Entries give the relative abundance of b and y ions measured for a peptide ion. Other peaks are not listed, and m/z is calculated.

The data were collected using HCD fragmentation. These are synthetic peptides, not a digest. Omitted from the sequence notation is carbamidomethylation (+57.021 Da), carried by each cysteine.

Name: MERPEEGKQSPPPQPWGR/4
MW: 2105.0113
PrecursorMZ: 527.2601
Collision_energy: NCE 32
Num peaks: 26
175.119 4 y1+
232.140 3 y2+
258.140 14 y4++
261.090 2 b2+
386.668 2 b6++
391.517 2 b10+++
417.191 3 b3+
419.222 3 y7++
423.868 41 b11+++
456.219 17 b12+++
467.748 1 y8++
488.570 2 b13+++
515.273 100 y4+
531.256 3 b14+++
586.772 25 b10++
615.983 2 y16+++
635.298 19 b11++
643.331 4 y5+
683.825 8 b12++
732.351 2 b13++
740.384 14 y6+
772.329 2 b6+
796.380 4 b14++
796.894 3 y14++
829.351 3 b7+
837.437 1 y7+

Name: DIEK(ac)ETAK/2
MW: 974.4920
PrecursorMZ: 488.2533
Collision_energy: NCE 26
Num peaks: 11
147.113 5 y1+
218.150 3 y2+
229.118 23 b2+
319.198 6 y3+
358.161 2 b3+
374.198 7 y6++
430.740 4 y7++
448.240 10 y4+
528.266 1 b4+
618.346 27 y5+
747.388 100 y6+

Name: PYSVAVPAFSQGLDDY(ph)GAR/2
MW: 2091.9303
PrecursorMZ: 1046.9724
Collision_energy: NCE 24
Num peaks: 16
261.123 3 b2+
348.155 3 b3+
447.224 8 b4+
518.261 27 b5+
546.207 2 y4+
617.329 59 b6+
738.811 7 y13++
776.261 2 y6+
788.346 3 y14++
916.914 2 y17++
932.488 3 b9+
1161.457 8 y10+
1308.526 2 y11+
1476.615 100 y13+
1575.684 7 y14+
1646.721 3 y15+

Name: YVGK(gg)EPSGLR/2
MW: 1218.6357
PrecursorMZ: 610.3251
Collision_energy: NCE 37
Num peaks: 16
175.119 10 y1+
263.139 9 b2+
288.203 1 y2+
320.160 2 b3+
345.224 3 y3+
432.257 3 y4+
450.749 4 y7++
479.259 1 y8++
528.793 1 y9++
529.309 88 y5+
562.298 1 b4+
658.352 40 y6+
691.341 1 b5+
900.490 14 y7+
957.511 100 y8+
1056.580 8 y9+